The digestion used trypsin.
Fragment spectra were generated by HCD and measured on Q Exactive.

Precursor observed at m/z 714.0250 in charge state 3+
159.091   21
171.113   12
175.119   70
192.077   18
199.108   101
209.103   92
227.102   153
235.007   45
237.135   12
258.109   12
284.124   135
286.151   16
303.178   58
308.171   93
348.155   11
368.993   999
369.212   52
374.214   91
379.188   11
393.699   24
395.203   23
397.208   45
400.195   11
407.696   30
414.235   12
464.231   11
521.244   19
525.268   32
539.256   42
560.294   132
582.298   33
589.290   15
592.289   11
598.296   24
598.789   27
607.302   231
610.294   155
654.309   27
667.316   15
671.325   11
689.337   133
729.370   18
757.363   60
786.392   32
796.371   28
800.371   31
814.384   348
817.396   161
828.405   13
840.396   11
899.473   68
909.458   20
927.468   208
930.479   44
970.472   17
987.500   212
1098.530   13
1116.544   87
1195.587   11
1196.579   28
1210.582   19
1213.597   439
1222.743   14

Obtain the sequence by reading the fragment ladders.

For precursor m/z 714.0250 and charge 3+: neutral mass 2139.053 Da.

y ladder, starting at 19.018 for water plus a proton, read from the C-terminus:
y1 175.119: +156.101 = R
y2 303.178: +128.059 = Q
y3 374.214: +71.036 = A
y4 560.294: +186.080 = W
y5 689.337: +129.043 = E
y6 817.396: +128.059 = Q
y7 930.479: +113.083 = L/I
y8 987.500: +57.021 = G
y9 1116.544: +129.044 = E
y10 1213.597: +97.053 = P
Last y ion to MH+: 926.46 = a gap that this step does not resolve

In the b series, reading runs from the N-terminus and begins at a proton (1.007):
b2 209.103: +208.096 = maybe A + H; order not shown
b3 308.171: +99.068 = V
b4 395.203: +87.032 = S
b6 539.256: +144.053 = maybe G + S; order not shown
b7 610.294: +71.038 = A
b8 757.363: +147.069 = F
b9 814.384: +57.021 = G
b10 927.468: +113.084 = L/I
b ion 1210.582: +283.114 = maybe P + W; order not shown

Together the steps give <gap 208.096>VS<gap 144.053>AFGLPEGLQEWAQR, with each open stretch written as its mass. L stands for leucine or isoleucine, which have the same mass.

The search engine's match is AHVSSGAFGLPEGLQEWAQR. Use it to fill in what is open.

AH weighs 208.096, for the gap of 208.096.
SG weighs 144.053, for the gap of 144.053.
The whole peptide comes to 2139.050 Da, against 2139.053 measured.

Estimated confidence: secure
Peak labels:
m/z 1213.597: y10
m/z 814.384: b9
m/z 607.302: y10^2
m/z 987.500: y8
m/z 927.468: b10
m/z 817.396: y6
m/z 610.294: b7
m/z 227.102: internal-PE
m/z 284.124: internal-PEG
m/z 689.337: y5
m/z 560.294: y4
m/z 199.108: internal-PE-CO
m/z 308.171: b3
m/z 209.103: b2
m/z 374.214: y3
m/z 1116.544: y9
m/z 175.119: y1
m/z 899.473: a10
m/z 757.363: b8
m/z 303.178: y2
m/z 397.208: internal-GLPE
m/z 930.479: y7
m/z 539.256: b6
m/z 582.298: a7
m/z 786.392: a9
m/z 525.268: internal-PEGLQ
m/z 800.371: y6-NH3
m/z 407.696: b9^2
m/z 796.371: b9-H2O
m/z 1196.579: y10-NH3
m/z 598.789: y10-NH3^2
m/z 654.309: internal-PEGLQE
m/z 598.296: y10-H2O^2
m/z 395.203: b4
m/z 159.091: imm W
m/z 909.458: b10-H2O
m/z 521.244: b6-H2O
m/z 1210.582: b13
m/z 729.370: a8
m/z 970.472: y8-NH3
m/z 286.151: y2-NH3
m/z 1098.530: y9-H2O
m/z 258.109: internal-QE
m/z 237.135: internal-HV
m/z 171.113: internal-GL
m/z 1195.587: y10-H2O
m/z 592.289: b7-H2O
m/z 379.188: b8^2
m/z 400.195: y6-H2O^2
m/z 671.325: y5-H2O